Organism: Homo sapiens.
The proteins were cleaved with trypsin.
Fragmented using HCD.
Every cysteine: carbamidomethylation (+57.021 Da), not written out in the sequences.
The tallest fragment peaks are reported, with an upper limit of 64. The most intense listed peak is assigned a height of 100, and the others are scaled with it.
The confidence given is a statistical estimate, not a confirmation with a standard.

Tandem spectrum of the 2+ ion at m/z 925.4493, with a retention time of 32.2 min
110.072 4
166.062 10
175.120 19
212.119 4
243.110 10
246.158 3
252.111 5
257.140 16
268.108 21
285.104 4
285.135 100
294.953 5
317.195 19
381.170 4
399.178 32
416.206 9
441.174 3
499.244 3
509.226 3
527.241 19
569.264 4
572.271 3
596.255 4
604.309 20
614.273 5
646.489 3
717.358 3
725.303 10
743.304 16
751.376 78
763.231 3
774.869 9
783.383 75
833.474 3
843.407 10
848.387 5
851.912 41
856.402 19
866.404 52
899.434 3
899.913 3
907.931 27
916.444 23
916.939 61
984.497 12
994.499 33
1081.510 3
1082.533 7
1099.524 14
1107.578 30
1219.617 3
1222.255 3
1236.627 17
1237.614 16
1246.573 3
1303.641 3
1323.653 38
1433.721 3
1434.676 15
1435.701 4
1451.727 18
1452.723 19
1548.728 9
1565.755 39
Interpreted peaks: y(1) +R = 175.120, y(2) +A = 246.158, y(3) +A = 317.195, y(6) +GTE = 604.309, y(7) +F = 751.376, y(8) +D = 866.404, y(9) +K = 994.499, y(10) +L = 1107.578, y(11) +E = 1236.627, y(12) +S = 1323.653, y(13) +Q = 1451.727, y(14) +N = 1565.755, y(14)^2+ = 783.383, y(15)^2+ +H = 851.912, b(2) +FH = 285.135, b(3) +N = 399.178, b(4) +Q = 527.241, b(5) +S = 614.273, b(6) +E = 743.304, b(7) +L = 856.402, b(8) +K = 984.497, b(9) +D = 1099.524, b(10) +F = 1246.573, y(8)-H2O = 848.387, y(11)-NH3 = 1219.617, y(13)-H2O = 1433.721, y(13)-NH3 = 1434.676, y(13)-H2O^2+ = 717.358, y(14)-NH3 = 1548.728, y(14)-NH3^2+ = 774.869, y(15)-NH3^2+ = 843.407, b(3)-H2O = 381.170, b(4)-H2O = 509.226, b(5)-H2O = 596.255, b(6)-H2O = 725.303, b(9)-H2O = 1081.510, a(2) = 257.140, a(4) = 499.244, precursor-H2O^2+ = 916.444, precursor-NH3^2+ = 916.939, internal NQ = 243.110, internal HN = 252.111, immonium H = 110.072, y(13) M+1 = 1452.723
Rank 1: FHNQSELKDFGTEAAR
Confidence: 0.99
Modifications: none | Precursor mass error: +4.6 ppm | Matched intensity: 87% | Bond coverage: 13 of 15 | Organism: Homo sapiens